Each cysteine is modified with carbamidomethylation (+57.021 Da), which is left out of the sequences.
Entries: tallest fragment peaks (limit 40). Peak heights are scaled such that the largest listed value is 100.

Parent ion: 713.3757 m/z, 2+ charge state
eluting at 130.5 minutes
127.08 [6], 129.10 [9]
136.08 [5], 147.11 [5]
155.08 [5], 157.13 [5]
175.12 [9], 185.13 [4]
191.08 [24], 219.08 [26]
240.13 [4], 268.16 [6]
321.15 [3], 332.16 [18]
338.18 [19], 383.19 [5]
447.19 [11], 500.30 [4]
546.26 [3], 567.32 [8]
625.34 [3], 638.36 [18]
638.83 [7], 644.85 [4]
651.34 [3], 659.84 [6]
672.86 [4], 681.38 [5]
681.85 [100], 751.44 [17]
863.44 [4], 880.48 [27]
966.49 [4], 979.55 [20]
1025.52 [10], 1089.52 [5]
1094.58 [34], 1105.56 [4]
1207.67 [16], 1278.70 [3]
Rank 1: M(ox)ALDVEIATYRK
Probability correct: 0.99
Runners-up: none
Molecular formula: C62H104N16O20S
Mass error: +2.5 ppm
Share of listed intensity explained: 56%
Peaks accounted for:
| m/z | ion |
|---|---|
| 147.11 | y1 |
| 567.32 | y4 |
| 638.36 | y5 |
| 751.44 | y6 |
| 880.48 | y7 |
| 979.55 | y8 |
| 1094.58 | y9 |
| 1207.67 | y10 |
| 1278.70 | y11 |
| 219.08 | b2 |
| 332.16 | b3 |
| 447.19 | b4 |
| 546.26 | b5 |
| 155.08 | b2-CH4SO |
| 268.16 | b3-CH4SO |
| 383.19 | b4-CH4SO |
| 191.08 | a2 |
| 681.38 | prec-CH4SO(2+) |
| 157.13 | internal AL-CO |
| 185.13 | internal AL |
| 136.08 | imm. Y |

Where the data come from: Biological source: Danio rerio. Recorded for this sample: material: whole brain homogenate. The peptides come from proteins digested with trypsin. For these measurements the instrument was Q Exactive.